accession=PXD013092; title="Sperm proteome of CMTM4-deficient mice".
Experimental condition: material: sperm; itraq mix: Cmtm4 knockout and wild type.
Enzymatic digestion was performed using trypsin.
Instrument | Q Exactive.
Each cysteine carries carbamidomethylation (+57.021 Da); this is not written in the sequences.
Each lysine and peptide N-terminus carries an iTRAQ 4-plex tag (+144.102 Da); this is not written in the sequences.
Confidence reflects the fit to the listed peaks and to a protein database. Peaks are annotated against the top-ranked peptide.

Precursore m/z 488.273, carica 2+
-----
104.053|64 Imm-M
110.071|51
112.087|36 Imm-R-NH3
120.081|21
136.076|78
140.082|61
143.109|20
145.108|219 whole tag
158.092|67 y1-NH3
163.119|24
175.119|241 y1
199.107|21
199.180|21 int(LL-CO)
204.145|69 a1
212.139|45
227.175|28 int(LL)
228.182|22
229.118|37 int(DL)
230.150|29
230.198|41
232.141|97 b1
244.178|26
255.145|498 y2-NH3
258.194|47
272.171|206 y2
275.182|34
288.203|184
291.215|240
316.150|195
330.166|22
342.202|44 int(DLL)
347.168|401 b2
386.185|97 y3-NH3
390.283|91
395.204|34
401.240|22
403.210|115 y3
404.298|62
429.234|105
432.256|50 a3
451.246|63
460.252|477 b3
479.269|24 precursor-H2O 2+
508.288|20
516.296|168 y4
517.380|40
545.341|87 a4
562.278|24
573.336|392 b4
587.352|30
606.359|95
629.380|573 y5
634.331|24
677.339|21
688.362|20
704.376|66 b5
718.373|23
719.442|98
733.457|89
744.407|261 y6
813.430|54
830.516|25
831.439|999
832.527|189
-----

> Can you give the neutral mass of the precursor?
Computed: 974.531 Da. Method: (m/z − 1.00728) × 2.

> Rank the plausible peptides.
#1 SDLLMPR, 0.99

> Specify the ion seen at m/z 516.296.
m/z 516.296 represents y4, namely the last 4 residues (LMPR), charge 1+.

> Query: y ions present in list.
y1, y2, y3, y4, y5 and y6.